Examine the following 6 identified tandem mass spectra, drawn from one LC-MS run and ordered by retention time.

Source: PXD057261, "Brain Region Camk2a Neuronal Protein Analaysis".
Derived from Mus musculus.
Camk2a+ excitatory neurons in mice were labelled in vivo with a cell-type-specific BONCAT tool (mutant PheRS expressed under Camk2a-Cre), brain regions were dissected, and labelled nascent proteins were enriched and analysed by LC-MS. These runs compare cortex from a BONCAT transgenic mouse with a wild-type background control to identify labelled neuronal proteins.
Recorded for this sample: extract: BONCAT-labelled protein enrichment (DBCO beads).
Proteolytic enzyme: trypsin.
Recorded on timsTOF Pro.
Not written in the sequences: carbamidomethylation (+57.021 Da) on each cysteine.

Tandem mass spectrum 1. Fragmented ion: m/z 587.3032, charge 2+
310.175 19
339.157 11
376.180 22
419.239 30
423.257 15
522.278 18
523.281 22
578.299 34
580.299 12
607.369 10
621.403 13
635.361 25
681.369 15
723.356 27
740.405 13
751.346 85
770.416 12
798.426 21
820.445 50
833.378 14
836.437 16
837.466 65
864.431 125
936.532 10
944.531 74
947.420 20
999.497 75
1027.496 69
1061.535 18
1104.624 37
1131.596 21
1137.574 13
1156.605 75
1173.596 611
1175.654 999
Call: GGDHRVELYK
Probability correct: 0.90
Elemental formula: C51H80N16O16
Precursor mass error: -1.7 ppm
Fragment ions: 1173.596 [precursor], 864.431 [b8], 751.346 [b7], 999.497 [a9], 944.531 [y7], 1027.496 [b9], 578.299 [precursor-H2O++], 723.356 [a7], 376.180 [b7++], 310.175 [y2], 836.437 [a8], 423.257 [y3]

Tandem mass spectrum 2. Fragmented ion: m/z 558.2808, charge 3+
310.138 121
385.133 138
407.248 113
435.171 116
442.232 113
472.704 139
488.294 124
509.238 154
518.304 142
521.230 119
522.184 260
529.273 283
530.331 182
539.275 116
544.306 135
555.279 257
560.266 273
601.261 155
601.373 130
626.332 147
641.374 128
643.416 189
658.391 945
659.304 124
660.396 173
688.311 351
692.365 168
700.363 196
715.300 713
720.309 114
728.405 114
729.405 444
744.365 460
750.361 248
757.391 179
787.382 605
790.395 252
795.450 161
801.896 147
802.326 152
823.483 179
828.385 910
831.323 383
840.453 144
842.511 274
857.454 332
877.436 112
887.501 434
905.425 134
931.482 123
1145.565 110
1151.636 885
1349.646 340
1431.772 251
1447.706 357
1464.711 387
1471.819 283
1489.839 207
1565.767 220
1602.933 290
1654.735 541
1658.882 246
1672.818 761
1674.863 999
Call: SHCHPPDLAGLEALR
Probability correct: 0.90
Elemental formula: C71H113N23O22S
Precursor mass error: +3.3 ppm
Fragment ions: 658.391 [y6], 1151.636 [y11], 1672.818 [precursor], 831.323 [b7], 529.273 [y14+++], 842.511 [y8], 522.184 [b4], 472.704 [b8++], 385.133 [b3], 601.373 [y5], 641.374 [y6-NH3]
Likely co-fragmented peptide: VKDTEDVPM[+15.9949]ILVGNK (3+), giving 530.331 [y5], 643.416 [y6], 787.382 [b7], 887.501 [y8]

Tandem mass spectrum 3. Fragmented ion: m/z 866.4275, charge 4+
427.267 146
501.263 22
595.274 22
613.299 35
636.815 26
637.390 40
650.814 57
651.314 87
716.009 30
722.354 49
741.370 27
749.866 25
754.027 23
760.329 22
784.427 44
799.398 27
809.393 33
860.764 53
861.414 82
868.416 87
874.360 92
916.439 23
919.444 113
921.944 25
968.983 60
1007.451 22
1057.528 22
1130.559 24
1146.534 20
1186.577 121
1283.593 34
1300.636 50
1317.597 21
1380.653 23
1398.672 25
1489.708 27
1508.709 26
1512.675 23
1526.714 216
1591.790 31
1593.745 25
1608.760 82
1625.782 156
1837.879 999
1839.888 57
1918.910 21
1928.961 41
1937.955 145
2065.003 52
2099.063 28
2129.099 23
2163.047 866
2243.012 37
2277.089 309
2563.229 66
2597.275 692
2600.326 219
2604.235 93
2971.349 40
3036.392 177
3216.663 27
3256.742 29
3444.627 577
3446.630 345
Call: KANIPIM[+15.9949]DTGENPEVPFPRDM[+15.9949]IDLEANFEK
Probability correct: 0.90
Elemental formula: C151H236N38O51S2
Precursor mass error: +9.4 ppm
Fragment ions: 1837.879 [y15], 2163.047 [y18], 2277.089 [y19], 1526.714 [b14], 3036.392 [y26], 1625.782 [b15], 427.267 [b4], 1186.577 [b11], 919.444 [y15++], 651.314 [b12++ isotope], 1608.760 [b15-NH3], 968.983 [y16++], 650.814 [b12++], 613.299 [y10++], 1283.593 [b12-NH3], 1508.709 [b14-H2O], 1593.745 [y13], 1380.653 [b13-NH3], 1057.528 [b10]

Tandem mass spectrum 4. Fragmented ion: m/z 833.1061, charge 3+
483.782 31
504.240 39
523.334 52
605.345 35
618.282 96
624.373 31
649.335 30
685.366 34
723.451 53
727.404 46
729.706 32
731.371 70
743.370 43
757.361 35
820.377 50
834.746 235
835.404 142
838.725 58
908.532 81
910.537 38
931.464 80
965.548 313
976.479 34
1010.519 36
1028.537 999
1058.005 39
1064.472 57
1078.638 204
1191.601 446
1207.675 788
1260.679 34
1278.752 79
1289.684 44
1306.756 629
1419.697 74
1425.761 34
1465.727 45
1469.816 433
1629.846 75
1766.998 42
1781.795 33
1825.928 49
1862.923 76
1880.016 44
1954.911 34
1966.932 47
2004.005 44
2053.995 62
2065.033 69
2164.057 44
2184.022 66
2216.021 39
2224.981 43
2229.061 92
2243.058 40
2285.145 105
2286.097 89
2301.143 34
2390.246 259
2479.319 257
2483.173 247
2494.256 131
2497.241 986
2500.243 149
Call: ARPVVTVNAGLEVYPSILNQDNK
Probability correct: 0.90
Elemental formula: C110H181N31O35
Precursor mass error: -14.9 ppm
Fragment ions: 1028.537 [y9], 1207.675 [b12], 1306.756 [b13], 1191.601 [y10], 1469.816 [b14], 965.548 [b10], 1078.638 [b11], 618.282 [y5], 908.532 [b9], 1278.752 [a13], 1419.697 [y12], 731.371 [y6], 723.451 [b7], 523.334 [b5], 1766.998 [b17], 504.240 [y4], 1010.519 [y9-H2O], 624.373 [b6]

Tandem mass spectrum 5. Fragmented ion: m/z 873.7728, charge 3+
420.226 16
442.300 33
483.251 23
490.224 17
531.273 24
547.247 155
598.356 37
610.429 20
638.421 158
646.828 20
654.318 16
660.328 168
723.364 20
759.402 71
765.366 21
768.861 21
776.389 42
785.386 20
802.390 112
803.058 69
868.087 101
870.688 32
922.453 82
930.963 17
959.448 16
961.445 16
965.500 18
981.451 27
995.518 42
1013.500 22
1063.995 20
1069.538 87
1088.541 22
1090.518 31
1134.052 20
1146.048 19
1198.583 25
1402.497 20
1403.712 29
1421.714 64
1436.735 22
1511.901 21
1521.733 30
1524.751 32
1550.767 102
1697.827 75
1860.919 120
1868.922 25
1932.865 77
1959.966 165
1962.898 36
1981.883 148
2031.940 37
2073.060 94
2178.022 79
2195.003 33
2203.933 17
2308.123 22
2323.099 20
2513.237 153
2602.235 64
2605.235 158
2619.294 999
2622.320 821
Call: KVTLPVPDQEGQEEFYVLGEDAR
Probability correct: 0.90
Elemental formula: C116H179N29O40
Precursor mass error: +3.9 ppm
Fragment ions: 2619.294 [precursor], 660.328 [y6], 1959.966 [b17], 638.421 [b6], 547.247 [y5], 1981.883 [y17], 1860.919 [b16], 1550.767 [b14], 868.087 [precursor-NH3+++], 2073.060 [b18], 1069.538 [y9], 922.453 [y8], 2178.022 [y19], 1697.827 [b15], 759.402 [y7], 1421.714 [b13], 442.300 [b4], 1403.712 [b13-H2O], 1198.583 [y10], 610.429 [a6], 1146.048 [y20++], 490.224 [y4], 930.963 [b16++]

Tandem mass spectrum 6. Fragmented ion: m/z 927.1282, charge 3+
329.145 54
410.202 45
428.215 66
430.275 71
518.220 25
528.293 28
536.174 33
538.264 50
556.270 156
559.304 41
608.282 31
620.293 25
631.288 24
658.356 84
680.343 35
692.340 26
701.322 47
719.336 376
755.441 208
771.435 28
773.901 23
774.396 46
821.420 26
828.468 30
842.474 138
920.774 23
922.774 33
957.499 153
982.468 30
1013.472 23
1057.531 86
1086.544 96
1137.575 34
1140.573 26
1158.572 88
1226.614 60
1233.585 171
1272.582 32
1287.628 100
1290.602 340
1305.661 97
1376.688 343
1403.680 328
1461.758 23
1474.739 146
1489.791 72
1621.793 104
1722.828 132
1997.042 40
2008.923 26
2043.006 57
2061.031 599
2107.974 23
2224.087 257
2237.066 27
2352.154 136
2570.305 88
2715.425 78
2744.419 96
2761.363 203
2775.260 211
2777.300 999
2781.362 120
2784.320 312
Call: EAQVQYPLQTFAIGM[+15.9949]EDSPDLLAAR
Probability correct: 0.99
Elemental formula: C122H191N31O41S
Precursor mass error: +3.4 ppm
Fragment ions: 2061.031 [y19], 719.336 [b6], 1376.688 [b12], 1290.602 [y12], 1403.680 [y13], 2224.087 [y20], 755.441 [y7], 1233.585 [y11], 556.270 [b5], 957.499 [y9], 1474.739 [y14], 842.474 [y8], 2352.154 [y21], 1722.828 [y16], 1621.793 [y15], 1287.628 [b11-H2O], 1305.661 [b11], 1086.544 [y10], 1158.572 [b10], 1057.531 [b9], 658.356 [internal PLQTFA], 1489.791 [b13], 430.275 [y4], 428.215 [b4], 2043.006 [y19-H2O], 329.145 [b3], 538.264 [b5-H2O], 701.322 [b6-H2O], 410.202 [b4-H2O], 1997.042 [y19-CH4SO], 1272.582 [y12-H2O], 608.282 [y11-H2O++], 1140.573 [b10-H2O]